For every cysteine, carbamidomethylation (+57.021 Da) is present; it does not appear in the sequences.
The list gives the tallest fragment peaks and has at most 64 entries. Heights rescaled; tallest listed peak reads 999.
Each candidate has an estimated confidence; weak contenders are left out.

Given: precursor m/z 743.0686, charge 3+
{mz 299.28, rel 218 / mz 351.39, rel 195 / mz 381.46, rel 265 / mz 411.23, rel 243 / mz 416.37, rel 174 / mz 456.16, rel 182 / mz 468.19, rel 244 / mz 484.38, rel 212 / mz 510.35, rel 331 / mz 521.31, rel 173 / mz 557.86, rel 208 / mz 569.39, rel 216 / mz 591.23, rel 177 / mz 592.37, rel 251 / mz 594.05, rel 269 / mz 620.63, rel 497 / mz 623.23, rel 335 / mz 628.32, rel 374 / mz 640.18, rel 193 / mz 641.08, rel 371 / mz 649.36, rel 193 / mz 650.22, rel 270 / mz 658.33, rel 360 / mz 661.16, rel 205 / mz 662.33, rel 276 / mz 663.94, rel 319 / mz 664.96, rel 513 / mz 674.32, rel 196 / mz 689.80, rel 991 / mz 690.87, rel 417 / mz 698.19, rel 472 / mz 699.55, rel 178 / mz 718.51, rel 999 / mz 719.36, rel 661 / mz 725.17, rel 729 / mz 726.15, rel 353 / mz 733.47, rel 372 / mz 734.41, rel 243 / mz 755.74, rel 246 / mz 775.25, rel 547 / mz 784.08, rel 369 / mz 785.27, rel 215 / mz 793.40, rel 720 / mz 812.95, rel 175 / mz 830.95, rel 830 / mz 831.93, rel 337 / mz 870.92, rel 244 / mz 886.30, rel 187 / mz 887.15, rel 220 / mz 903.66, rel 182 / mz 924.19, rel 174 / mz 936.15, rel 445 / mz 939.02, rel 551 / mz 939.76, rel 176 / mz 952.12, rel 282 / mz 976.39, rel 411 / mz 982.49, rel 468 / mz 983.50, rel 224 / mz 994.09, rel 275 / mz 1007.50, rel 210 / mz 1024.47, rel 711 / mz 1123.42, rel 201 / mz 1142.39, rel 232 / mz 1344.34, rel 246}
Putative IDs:
#1 LGDAVEQGVINNSVLGYFIGR(+6) 85%
Formula: C93[13C]6H157N27O31
Monoisotopic mass: 2226.1740 Da
Matched intensity: 26%
Cleavages seen: 9 of 20
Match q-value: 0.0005
Protein's organism: Mus musculus
Neutral mass: 2226.184 Da
Matched peaks: 351.39 [y3]; 416.37 [y7^2]; 456.16 [b5]; 623.23 [y11^2]; 649.36 [b13^2]; 718.51 [y6]; 755.74 [b15^2]; 775.25 [b16-H2O^2]; 784.08 [b16^2]; 936.15 [y17^2]; 939.02 [b18^2]; 982.49 [b10]; 983.50 [b10 iso1]; 1024.47 [b20^2]

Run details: organism=Mus musculus. Proteins were proteolysed with trypsin. What were the spectra measured on? LTQ Orbitrap. The fragment scans are low resolution (about ±0.5 m/z).